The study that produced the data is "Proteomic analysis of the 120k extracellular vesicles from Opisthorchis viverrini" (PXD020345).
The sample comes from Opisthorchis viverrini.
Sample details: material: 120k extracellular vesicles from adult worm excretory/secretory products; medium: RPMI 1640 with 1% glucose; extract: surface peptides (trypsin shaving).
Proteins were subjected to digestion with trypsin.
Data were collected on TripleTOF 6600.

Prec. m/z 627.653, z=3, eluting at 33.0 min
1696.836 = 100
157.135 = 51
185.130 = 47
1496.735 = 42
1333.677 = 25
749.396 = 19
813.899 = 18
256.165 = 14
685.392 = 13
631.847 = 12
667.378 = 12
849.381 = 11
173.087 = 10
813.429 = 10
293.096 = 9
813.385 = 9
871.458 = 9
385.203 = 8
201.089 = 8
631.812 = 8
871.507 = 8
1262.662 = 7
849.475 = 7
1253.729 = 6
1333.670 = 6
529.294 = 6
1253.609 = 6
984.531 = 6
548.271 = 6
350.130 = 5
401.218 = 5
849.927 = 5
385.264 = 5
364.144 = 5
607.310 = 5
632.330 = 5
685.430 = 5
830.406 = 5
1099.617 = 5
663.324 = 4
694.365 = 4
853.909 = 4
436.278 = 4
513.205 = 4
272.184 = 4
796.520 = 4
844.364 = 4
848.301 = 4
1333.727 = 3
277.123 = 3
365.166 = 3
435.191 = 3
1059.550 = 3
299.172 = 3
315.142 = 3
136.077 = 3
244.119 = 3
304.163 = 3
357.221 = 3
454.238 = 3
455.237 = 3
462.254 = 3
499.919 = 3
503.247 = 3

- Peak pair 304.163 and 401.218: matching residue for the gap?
  For a gap of 97.055, the match is proline (P), with residue mass 97.053.

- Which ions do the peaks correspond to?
  304.16: y2 +ER, 401.22: y3 +P, 685.39: y6 +GVK, 1262.66: y10, 1333.68: y11 +A, 1496.74: y12 +Y, 1696.84: y14 +AE, 185.13: b2 +AI, 256.17: b3 +A, 385.20: b4 +E, 548.27: b5 +Y, 853.91: b15++, 667.38: y6-H2O, 157.14: a2, 201.09: internal AE, 136.08: imm(Y)

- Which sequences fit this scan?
  AIAEYAYDIWGVKPER (prob. 99%)

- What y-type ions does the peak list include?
  y2, y3, y6, y10, y11, y12 and y14.

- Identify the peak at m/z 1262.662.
  m/z 1262.662, ion y10, the last 10 residues (YDIWGVKPER), charge 1+.

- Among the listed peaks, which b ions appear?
  b2, b3, b4, b5 and b15.

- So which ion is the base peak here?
  What appears at m/z 1696.836 is y14, namely the last 14 residues (AEYAYDIWGVKPER), charge 1+.